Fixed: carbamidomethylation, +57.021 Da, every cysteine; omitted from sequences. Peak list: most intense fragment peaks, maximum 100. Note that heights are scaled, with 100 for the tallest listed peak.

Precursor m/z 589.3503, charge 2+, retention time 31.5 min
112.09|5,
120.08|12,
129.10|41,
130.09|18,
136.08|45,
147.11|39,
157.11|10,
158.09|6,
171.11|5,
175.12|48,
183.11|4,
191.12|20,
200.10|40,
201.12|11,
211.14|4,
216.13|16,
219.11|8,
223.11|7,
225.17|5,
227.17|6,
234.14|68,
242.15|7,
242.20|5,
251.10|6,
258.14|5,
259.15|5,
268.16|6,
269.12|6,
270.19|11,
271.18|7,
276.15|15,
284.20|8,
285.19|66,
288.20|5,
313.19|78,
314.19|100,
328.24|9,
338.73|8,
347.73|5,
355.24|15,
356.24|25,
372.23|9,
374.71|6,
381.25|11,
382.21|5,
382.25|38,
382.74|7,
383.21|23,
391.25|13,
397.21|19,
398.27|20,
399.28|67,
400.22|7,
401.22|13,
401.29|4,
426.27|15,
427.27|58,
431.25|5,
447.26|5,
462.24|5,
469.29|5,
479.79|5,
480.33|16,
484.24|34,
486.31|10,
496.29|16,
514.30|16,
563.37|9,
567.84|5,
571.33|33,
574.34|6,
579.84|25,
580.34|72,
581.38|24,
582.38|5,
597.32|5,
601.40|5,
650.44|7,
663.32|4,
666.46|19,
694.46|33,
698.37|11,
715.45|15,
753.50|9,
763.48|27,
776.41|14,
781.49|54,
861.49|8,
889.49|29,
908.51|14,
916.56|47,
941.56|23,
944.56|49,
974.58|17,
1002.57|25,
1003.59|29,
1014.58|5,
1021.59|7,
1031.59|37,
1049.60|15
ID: RIPITISYSK
Estimated probability: 99%
Chemical formula: C54H92N14O15 | Calculated monoisotopic mass: 1176.6867 Da | Intensity explained: 41% | Neutral mass: 1176.686 Da
Explained peaks: 112.09: imm R-NH3; 129.10: y1-H2O; 130.09: y1-NH3; 136.08: imm Y; 147.11: y1; 216.13: y2-H2O; 234.14: y2; 242.20: a2; 270.19: b2; 338.73: b6-H2O^2+; 347.73: b6^2+; 391.25: b7^2+; 397.21: y3; 480.33: b4; 484.24: y4; 563.37: b5-H2O; 580.34: precursor-H2O^2+; 581.38: b5; 597.32: y5; 666.46: a6; 694.46: b6; 698.37: y6; 753.50: a7; 763.48: b7-H2O; 781.49: b7; 908.51: y8; 916.56: a8; 944.56: b8; 1003.59: y9-H2O; 1021.59: y9; 1031.59: b9

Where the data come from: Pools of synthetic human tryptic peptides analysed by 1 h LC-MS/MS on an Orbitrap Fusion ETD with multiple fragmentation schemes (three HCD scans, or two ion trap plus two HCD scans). Conditions of this sample: run type: standard. Precursors were fragmented using HCD. Origin: chemical peptide synthesis.